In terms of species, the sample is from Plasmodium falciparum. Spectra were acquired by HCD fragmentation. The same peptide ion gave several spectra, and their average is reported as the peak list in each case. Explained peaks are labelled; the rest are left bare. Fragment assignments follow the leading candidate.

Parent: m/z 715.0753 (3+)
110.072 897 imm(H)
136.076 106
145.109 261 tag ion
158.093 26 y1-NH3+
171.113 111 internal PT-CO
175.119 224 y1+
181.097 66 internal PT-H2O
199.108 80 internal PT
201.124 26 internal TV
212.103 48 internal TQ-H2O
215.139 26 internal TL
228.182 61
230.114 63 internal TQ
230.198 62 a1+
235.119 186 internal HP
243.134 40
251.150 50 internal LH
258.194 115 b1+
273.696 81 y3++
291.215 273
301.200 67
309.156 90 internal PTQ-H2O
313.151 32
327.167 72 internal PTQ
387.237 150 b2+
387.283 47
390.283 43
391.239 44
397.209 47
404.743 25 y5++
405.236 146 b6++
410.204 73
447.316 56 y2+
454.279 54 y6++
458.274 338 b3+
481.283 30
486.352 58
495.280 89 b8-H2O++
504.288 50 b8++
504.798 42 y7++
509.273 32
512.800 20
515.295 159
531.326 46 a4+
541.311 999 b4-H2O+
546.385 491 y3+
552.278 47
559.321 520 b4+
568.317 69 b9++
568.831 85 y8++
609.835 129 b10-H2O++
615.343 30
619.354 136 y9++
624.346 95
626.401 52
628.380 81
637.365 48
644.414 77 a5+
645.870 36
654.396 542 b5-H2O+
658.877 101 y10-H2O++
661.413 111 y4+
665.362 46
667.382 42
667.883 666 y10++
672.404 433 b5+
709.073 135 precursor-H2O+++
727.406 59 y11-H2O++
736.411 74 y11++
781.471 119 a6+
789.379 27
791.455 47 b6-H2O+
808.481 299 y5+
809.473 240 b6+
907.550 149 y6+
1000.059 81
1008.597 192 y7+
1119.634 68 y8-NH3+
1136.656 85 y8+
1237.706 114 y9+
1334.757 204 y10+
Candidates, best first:
* [iTRAQ4plex]-LEATLHPTQTVFDVK[iTRAQ4plex]R	99%
Modified residues: an iTRAQ 4-plex tag on the N-terminus and an iTRAQ 4-plex tag on K15
Elemental formula: C91[13C]6H159N25[15N]2O27
Theoretical neutral mass: 2142.2041 Da
Matched intensity: 85%
Backbone bonds with an ion: 15 of 15
Stretches of unproven order: none